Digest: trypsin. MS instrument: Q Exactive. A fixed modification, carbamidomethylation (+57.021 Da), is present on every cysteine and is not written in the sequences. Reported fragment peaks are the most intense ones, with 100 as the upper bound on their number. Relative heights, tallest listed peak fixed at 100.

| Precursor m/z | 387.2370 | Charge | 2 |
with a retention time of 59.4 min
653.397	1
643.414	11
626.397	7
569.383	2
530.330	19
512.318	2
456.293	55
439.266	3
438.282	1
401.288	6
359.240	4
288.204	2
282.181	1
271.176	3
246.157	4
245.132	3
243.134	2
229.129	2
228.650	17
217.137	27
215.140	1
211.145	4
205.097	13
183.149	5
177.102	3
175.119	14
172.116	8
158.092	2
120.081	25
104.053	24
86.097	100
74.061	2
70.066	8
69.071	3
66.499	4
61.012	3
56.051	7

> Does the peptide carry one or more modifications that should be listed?
The answer is no.

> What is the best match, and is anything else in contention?
1. FGIPIAR (99%)

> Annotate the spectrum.
70.07 is Imm-P; 86.10 is Imm-L/I; 120.08 is Imm-F; 158.09 is y1-NH3; 175.12 is y1; 177.10 is a2; 183.15 is int IP-CO; 205.10 is b2; 211.15 is int IP; 228.65 is y4^2; 229.13 is y2-NH3; 246.16 is y2; 282.18 is int PIA; 359.24 is y3; 438.28 is y4-H2O; 439.27 is y4-NH3; 456.29 is y4; 569.38 is y5; 626.40 is y6

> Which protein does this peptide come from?
Diaminopimelate decarboxylase (lysA, A1B3L8), residues 171 to 177.